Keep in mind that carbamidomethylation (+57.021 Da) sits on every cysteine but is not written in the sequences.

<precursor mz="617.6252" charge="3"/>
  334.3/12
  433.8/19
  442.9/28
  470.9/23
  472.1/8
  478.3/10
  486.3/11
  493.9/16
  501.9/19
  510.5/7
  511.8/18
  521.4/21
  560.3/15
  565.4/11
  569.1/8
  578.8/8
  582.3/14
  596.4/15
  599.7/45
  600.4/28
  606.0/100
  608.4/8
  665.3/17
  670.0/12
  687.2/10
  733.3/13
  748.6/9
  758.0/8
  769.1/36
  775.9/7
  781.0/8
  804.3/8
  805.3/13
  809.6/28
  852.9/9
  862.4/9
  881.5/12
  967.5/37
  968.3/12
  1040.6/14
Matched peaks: b9-H2O++ = 433.8, b9++ = 442.9, y4 = 478.3, b10++ = 486.3, y5-NH3 = 560.3, y12++ = 606.0, b14++ = 687.2, b16++ or y16-H2O++ = 809.6, b17++ = 852.9, y8-H2O = 862.4, y9 = 967.5, y9 M+1 = 968.3
Potential peptides:
  SQKPAEATASSDTVDESK - 0.90
PTMs: none | Formula: C74H123N21O34 | Monoisotopic mass: 1849.8541 Da | Matched intensity: 41% | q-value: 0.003 | Observed mass: 1849.854 Da

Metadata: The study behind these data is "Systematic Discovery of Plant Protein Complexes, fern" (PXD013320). Organism: Ceratopteris richardii. Conditions of this sample: run type: fraction series; material: frond extract; extract: native extract, size exclusion chromatography. Digestion of the proteins employed trypsin. The data come from Orbitrap Fusion. Fragment tolerance: 0.5 m/z.